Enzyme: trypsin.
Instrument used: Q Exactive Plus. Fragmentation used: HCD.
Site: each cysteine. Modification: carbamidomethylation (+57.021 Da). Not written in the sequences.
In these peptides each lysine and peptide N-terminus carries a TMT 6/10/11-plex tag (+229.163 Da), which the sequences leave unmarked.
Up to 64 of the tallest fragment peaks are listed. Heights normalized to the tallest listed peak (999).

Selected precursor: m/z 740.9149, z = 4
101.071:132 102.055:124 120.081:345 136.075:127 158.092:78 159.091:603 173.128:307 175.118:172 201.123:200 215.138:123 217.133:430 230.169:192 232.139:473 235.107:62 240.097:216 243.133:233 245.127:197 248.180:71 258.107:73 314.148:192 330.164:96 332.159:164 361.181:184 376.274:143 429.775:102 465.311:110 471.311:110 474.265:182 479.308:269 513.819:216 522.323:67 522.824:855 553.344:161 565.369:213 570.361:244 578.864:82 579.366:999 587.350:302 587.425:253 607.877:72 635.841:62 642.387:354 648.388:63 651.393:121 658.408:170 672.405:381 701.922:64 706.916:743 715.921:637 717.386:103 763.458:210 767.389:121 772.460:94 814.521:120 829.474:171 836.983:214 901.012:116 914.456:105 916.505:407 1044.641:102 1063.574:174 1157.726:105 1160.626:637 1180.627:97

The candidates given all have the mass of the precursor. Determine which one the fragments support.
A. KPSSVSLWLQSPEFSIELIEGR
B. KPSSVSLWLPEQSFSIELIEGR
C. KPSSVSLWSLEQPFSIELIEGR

Choice C, KPSSVSLWSLEQPFSIELIEGR. Looking at matched b and y ions, we get 16 for A, 16 for B and 21 for C.

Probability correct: 99%
Peaks accounted for: {"101.071": "imm Q", "102.055": "imm E", "120.081": "imm F", "158.092": "y1-NH3", "159.091": "imm W", "173.128": "internal-SL-CO", "175.118": "y1", "201.123": "internal-SL", "215.138": "internal-LE-CO", "217.133": "internal-PF-CO", "230.169": "tag ion", "232.139": "y2", "235.107": "internal-FS", "240.097": "internal-EQ-H2O", "243.133": "internal-LE", "245.127": "internal-PF", "258.107": "internal-EQ", "314.148": "internal-PFS-H2O", "330.164": "internal-SLE", "332.159": "internal-PFS", "361.181": "y3", "429.775": "b4²⁺", "474.265": "y4", "479.308": "b5²⁺", "513.819": "b6-H2O²⁺", "522.824": "b6²⁺", "570.361": "b7-H2O²⁺", "579.366": "b7²⁺", "587.350": "y5", "587.425": "b1", "635.841": "y11-H2O²⁺", "672.405": "b8²⁺", "706.916": "b9-H2O²⁺", "715.921": "b9²⁺", "763.458": "b10-H2O²⁺", "772.460": "b10²⁺", "829.474": "y7", "836.983": "b11²⁺", "901.012": "b12²⁺", "916.505": "y8", "1044.641": "b6", "1063.574": "y9", "1157.726": "b7", "1160.626": "y10"}